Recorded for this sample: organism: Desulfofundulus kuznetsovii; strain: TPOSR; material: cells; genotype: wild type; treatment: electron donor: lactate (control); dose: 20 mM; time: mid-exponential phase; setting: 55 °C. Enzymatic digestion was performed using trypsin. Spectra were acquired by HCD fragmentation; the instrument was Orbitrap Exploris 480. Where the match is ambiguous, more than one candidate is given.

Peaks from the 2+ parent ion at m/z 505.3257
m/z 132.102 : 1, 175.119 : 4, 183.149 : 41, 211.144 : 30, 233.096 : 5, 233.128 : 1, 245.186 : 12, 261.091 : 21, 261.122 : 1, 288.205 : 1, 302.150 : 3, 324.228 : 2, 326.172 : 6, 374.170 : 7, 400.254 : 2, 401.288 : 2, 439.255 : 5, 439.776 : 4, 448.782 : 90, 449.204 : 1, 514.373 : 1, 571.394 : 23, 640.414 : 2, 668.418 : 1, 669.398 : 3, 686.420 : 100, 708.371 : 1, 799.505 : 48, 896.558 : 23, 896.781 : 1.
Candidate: PILDGLLIR
Confidence: 0.90
Other candidates: IPLDGLLIR, probability 0.10
Modified residues: none | Precursor mass error: +3.6 ppm | Intensity explained: 59% | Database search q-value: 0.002
Fragment ions for the leading candidate: y1 (175.119) | y2 (288.205) | y3 (401.288) | y4 (514.373) | y5 (571.394) | y6 (686.420) | y7 (799.505) | y7^2 (400.254) | b2 (211.144) | b3 (324.228) | b4 (439.255) | y6-NH3 (669.398) | a2 (183.149)